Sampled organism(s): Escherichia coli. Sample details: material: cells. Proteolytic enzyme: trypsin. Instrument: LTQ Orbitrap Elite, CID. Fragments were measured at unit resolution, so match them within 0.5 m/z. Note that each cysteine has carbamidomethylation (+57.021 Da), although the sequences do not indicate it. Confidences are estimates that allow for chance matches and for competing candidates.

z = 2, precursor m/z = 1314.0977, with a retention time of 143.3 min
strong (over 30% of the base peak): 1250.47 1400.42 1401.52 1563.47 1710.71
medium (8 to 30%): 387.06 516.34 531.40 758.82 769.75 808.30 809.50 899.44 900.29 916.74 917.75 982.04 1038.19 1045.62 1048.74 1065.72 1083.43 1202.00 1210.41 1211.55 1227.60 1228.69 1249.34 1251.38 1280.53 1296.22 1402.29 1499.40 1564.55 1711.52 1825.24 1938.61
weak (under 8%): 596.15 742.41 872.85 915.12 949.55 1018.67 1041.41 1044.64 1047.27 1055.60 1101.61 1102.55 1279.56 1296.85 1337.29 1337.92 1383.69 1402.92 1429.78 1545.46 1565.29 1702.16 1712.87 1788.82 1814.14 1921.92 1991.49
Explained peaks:
mz,ion
1044.64,y8
1101.61,y9
1400.42,y12
1563.47,y13
1710.71,y14
1938.61,y16
531.40,b5
917.75,b9
1227.60,b11
1712.87,b16
1083.43,y9-H2O
1545.46,y13-H2O
1921.92,y16-NH3
899.44,b9-H2O
900.29,b9-NH3
1228.69,b11 13C
1401.52,y12 13C
1564.55,y13 13C
1711.52,y14 13C
Leading candidate: VGNLFSADLFYSPDGEM(ox)FDVMEK
Confidence: weak
Next best: VGNLFSADLFYSPDGEMFDVM(ox)EK [very weak]
These differ only in where the modification sits.
Source protein: Purine nucleoside phosphorylase DeoD-type (deoD, P0ABP9)
Organism: Escherichia coli
Neutral mass: 2626.181 Da